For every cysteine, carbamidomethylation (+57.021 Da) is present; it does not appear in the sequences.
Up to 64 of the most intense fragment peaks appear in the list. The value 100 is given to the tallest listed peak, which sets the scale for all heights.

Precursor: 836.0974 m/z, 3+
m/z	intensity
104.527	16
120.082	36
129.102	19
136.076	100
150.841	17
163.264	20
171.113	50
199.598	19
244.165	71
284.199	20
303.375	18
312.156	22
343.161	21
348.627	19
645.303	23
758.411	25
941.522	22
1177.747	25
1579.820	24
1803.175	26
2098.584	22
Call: VALTDAASVASLM(ox)M(ox)TAEAAVVDLPK
Conf.: weak, 60%
Alternatives: another sequence or form (weak, 40%)
Observed mass: 2505.270 Da
Marked peaks: y1-H2O (129.102) | b2 (171.113) | y2 (244.165) | b3 (284.199) | int. AEAA (343.161) | y9 (941.522)

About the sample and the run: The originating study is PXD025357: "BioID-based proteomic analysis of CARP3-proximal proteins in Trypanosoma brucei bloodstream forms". Sample from Trypanosoma brucei. Experimental condition: material: cells; time: bloodstream form. For digestion, trypsin was used. MS/MS acquired on Q Exactive. Note that fragments of known charge are reported as if singly charged.